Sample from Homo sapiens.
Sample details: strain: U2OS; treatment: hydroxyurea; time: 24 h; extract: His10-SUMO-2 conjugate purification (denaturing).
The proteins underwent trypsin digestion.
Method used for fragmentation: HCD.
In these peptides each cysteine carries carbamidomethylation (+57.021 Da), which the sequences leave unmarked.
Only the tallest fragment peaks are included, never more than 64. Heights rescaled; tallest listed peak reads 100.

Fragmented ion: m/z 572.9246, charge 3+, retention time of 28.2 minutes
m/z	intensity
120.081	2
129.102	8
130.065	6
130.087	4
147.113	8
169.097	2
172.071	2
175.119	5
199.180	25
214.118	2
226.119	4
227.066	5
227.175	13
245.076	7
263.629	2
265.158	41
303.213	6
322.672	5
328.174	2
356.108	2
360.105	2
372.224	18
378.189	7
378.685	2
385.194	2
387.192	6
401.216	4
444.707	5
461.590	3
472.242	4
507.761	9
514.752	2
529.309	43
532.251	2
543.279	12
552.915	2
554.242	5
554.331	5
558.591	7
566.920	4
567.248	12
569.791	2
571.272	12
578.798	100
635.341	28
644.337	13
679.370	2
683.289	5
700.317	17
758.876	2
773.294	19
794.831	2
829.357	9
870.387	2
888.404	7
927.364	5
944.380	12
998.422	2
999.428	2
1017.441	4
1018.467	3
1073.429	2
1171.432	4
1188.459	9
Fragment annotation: [(147.11, "y1 +K"), (303.21, "y2 +R"), (529.31, "y4 +PE"), (265.16, "y4++"), (644.34, "y5 +D"), (322.67, "y5++"), (387.19, "y6++ +E"), (888.40, "y7 +D"), (444.71, "y7++"), (1017.44, "y8 +E"), (172.07, "b1 +[+43.0058]-Q"), (328.17, "b2 +R"), (385.19, "b3 +G"), (571.27, "b4 +W"), (700.32, "b5 +E"), (829.36, "b6 +E"), (944.38, "b7 +D"), (1073.43, "b8 +E"), (1188.46, "b9 +D"), (129.10, "y1-H2O"), (130.09, "y1-NH3"), (378.19, "y6-H2O++"), (870.39, "y7-H2O"), (999.43, "y8-H2O"), (554.24, "b4-NH3"), (683.29, "b5-NH3"), (927.36, "b7-NH3"), (1171.43, "b9-NH3"), (543.28, "a4"), (566.92, "parent-H2O+++"), (567.25, "parent-NH3+++"), (227.07, "internal ED-H2O"), (245.08, "internal ED"), (360.11, "internal DED")]
Best match: [+43.0058]-QRGWEEDEDPERK
Estimated confidence: secure, 99%
Mods: carbamylation on the N-terminus
Chemical formula: C70H105N23O28
Monoisotopic mass: 1715.7499 Da
Precursor error: +1.2 ppm
Explained intensity: 51%